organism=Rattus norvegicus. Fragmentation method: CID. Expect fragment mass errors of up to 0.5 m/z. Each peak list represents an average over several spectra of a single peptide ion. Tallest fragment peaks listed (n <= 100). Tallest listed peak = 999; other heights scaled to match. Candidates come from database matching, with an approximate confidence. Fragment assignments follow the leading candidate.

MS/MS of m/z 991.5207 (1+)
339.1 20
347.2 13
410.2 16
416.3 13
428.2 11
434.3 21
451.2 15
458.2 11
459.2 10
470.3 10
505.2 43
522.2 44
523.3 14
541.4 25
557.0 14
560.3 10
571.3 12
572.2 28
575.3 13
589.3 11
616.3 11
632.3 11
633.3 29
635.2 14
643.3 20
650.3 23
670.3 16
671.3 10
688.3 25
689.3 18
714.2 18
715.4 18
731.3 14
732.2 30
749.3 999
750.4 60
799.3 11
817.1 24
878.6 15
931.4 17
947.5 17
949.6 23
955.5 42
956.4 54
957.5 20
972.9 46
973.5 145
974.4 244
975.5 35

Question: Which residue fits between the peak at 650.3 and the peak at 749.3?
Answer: The spacing comes out at 99.0. That corresponds to valine (V), residue mass 99.1.

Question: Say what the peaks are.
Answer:
| m/z | ion |
|---|---|
| 749.3 | y6 |
| 974.4 | prec-NH3 |
| 973.5 | prec-H2O |
| 750.4 | y6 isotope |
| 522.2 | y4 |
| 688.3 | b6 |
| 650.3 | y5 |
| 523.3 | y4 isotope |

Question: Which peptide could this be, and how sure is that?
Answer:
- LEVQAFER: very strong, 99%

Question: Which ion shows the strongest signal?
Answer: The peak at m/z 749.3 belongs to y6, i.e. the last 6 residues (VQAFER), charge 1+.

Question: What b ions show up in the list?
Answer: b6.

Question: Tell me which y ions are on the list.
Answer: y4, y5 and y6.

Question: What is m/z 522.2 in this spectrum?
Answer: The ion at m/z 522.2 is y4, corresponding to the last 4 residues (AFER), charge 1+.